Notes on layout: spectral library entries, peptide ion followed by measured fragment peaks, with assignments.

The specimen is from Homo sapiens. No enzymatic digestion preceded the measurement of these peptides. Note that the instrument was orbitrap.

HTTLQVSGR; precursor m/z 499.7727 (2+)
70.063 23.3, 84.081 1.6, 86.097 2.8 [imm L/I],
110.072 37.4 [imm H], 129.103 2.0, 141.102 36.8,
169.097 19.5, 175.120 3.9 [y(1)], 199.107 1.7,
211.120 2.2 [a(2)], 221.103 2.6 [b(2)-H2O], 227.103 2.7,
239.114 10.5 [b(2)], 323.198 2.2, 367.211 1.6,
377.167 2.0, 389.169 4.3, 418.242 2.6 [y(4)],
440.273 1.8, 464.248 4.6, 546.302 2.7 [y(5)],
603.336 7.1, 604.353 2.2, 659.386 5.7 [y(6)],
683.323 2.6, 701.336 10.5, 706.403 4.7,
732.379 7.3, 742.416 3.1 [y(7)-H2O], 760.432 23.5 [y(7)],
798.388 12.0, 812.408 3.5, 829.430 100.0,
861.484 20.5 [y(8)], 871.465 10.7, 909.465 3.8,
926.486 59.8, 936.507 3.3, 962.520 6.7,
980.527 45.9
Certainty: firm, 99%

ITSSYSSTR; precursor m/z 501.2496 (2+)
70.066 2.1, 72.081 1.7, 74.061 6.3 [imm T],
84.080 2.5, 86.097 77.1 [imm L/I], 110.071 1.7,
129.066 2.5, 129.103 3.9, 136.076 3.3 [imm Y],
142.123 13.6, 152.107 2.3, 158.092 2.3 [y(1)-NH3],
161.092 2.5 [int(TS-CO)], 169.133 2.8, 171.077 3.6 [int(TS-H2O)],
175.120 6.3 [y(1)], 187.145 34.0 [a(2)], 189.088 3.3 [int(TS)],
197.129 7.6 [b(2)-H2O], 215.140 19.5 [b(2)], 216.098 9.7,
242.113 2.1, 284.160 2.9 [b(3)-H2O], 287.135 3.2,
313.151 5.2, 320.125 1.9, 341.662 2.5 [y(6)-H2O 2+],
363.199 2.1 [y(3)], 385.180 3.5 [y(7)-H2O 2+], 450.231 17.2 [y(4)],
613.295 15.5 [y(5)], 644.371 8.4, 700.324 21.4 [y(6)],
715.410 6.1, 769.346 6.2 [y(7)-H2O], 786.448 6.8,
787.356 100.0 [y(7)], 852.381 15.8, 888.407 41.8 [y(8)],
898.390 2.5
Certainty: firm, 99%

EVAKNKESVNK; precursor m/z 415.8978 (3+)
102.055 9.8 [a(1)], 110.072 4.3, 115.087 4.4,
129.102 61.6 [y(1)-H2O], 130.087 10.5 [y(1)-NH3], 143.082 11.8,
143.118 4.2, 147.113 13.0 [y(1)], 175.119 6.0,
183.113 31.2, 200.139 7.9, 201.124 19.5 [a(2)],
226.119 12.4, 243.146 4.5 [y(2)-H2O], 244.130 4.9 [y(2)-NH3],
261.156 12.4 [y(2)], 309.658 8.1, 382.211 4.8,
398.220 4.4, 425.252 3.9, 447.257 16.9 [y(4)],
502.307 3.8, 541.289 5.2 [b(10)-H2O 2+], 558.291 4.6 [y(5)-H2O],
576.298 9.3 [y(5)], 601.377 6.1, 618.311 10.4,
671.385 8.6, 689.352 5.7, 731.391 6.2,
781.421 8.0 [b(7)-H2O], 818.438 8.7 [y(7)], 830.459 100.0,
871.432 5.4, 939.527 8.7, 946.534 10.0 [y(8)],
1000.545 7.7 [y(9)-NH3], 1017.570 32.2 [y(9)], 1210.646 20.0,
1227.670 60.7
Certainty: firm, 99%

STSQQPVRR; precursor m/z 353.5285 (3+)
74.061 9.6 [imm T], 84.045 4.6 [imm Q-NH3], 98.061 5.9,
101.072 4.7 [imm Q], 110.072 3.5, 112.087 2.8 [imm R-NH3],
116.071 21.1, 122.081 2.9, 129.103 3.8,
143.082 12.1, 161.092 12.1 [a(2)], 171.077 4.6 [b(2)-H2O],
173.093 3.8, 175.120 10.7 [y(1)], 189.087 6.9 [b(2)],
204.160 6.1, 209.125 3.1, 211.108 13.0,
216.098 5.9 [int(SQ)], 216.934 2.9, 250.157 5.2,
264.174 4.4 [y(4) 2+], 280.166 7.0, 292.132 3.0,
293.152 2.5, 319.694 2.7 [y(5)-NH3 2+], 323.172 11.5,
328.204 3.6 [y(5) 2+], 336.158 2.4, 464.263 2.5,
510.316 9.6 [y(4)-NH3], 527.341 6.0 [y(4)], 638.377 4.1 [y(5)-NH3],
766.433 10.5 [y(6)-NH3], 783.457 11.9 [y(6)], 870.491 100.0 [y(7)],
935.521 14.6, 971.539 16.8 [y(8)], 981.526 11.3,
1040.579 4.4
Certainty: firm, 99%

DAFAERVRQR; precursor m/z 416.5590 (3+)
88.040 1.9 [a(1)], 110.071 1.3, 112.088 1.6 [imm R-NH3],
120.081 9.8 [imm F], 129.103 2.2, 141.066 1.7,
159.077 12.8 [a(2)], 175.120 3.7 [y(1)], 187.071 4.0 [b(2)],
191.118 2.2, 349.217 1.6 [y(5)-NH3 2+], 357.728 3.7 [y(5) 2+],
381.544 1.7, 410.556 1.6 [precursor-H2O 3+], 410.885 3.8 [precursor-NH3 3+],
436.758 1.8, 486.757 1.4, 536.806 1.4,
566.813 1.4, 714.447 2.0 [y(5)], 826.467 3.3 [y(6)-NH3],
833.478 7.6, 854.497 2.6, 897.502 20.0 [y(7)-NH3],
905.509 2.9, 914.529 9.5 [y(7)], 1001.565 5.5,
1019.577 4.9, 1027.550 1.7, 1035.511 2.4,
1044.571 30.3 [y(8)-NH3], 1061.598 30.4 [y(8)], 1068.562 3.3,
1091.567 3.6, 1115.599 3.5 [y(9)-NH3], 1132.636 40.7 [y(9)],
1133.558 3.9, 1186.647 1.9, 1212.625 2.0,
1247.664 100.0 [precursor]
Certainty: firm, 99%

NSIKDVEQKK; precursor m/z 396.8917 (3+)
84.044 13.6 [imm E-H2O], 84.082 48.9 [imm K-NH3], 86.097 51.9 [imm L/I],
87.056 40.7 [a(1)], 88.040 32.9 [imm D], 102.056 12.6 [imm E],
110.072 8.5, 129.066 9.6, 129.103 100.0 [y(1)-H2O],
130.086 13.7 [y(1)-NH3], 147.113 19.6 [y(1)], 173.129 25.4 [int(SI-CO)],
174.088 13.9 [a(2)], 175.120 9.6, 183.113 9.5 [int(SI-H2O)],
193.624 7.7 [y(3)-NH3 2+], 197.129 8.5, 201.123 7.7 [int(SI)],
202.082 9.4 [b(2)], 217.697 9.9, 240.135 8.9,
275.208 9.7 [y(2)], 362.204 7.6, 386.241 8.8 [y(3)-NH3],
391.218 11.7 [precursor-NH3 3+], 403.266 10.2 [y(3)], 494.298 24.8 [y(8) 2+],
514.296 9.4 [y(4)-H2O], 518.266 7.5, 532.309 16.2 [y(4)],
541.266 10.9 [b(5)-NH3], 631.373 45.4 [y(5)], 728.389 10.7 [y(6)-H2O],
746.407 38.1 [y(6)], 857.474 12.0 [y(7)-NH3], 874.502 76.6 [y(7)],
1056.588 8.8, 1066.586 16.9, 1074.616 90.6 [y(9)],
1084.596 22.9
Certainty: firm, 99%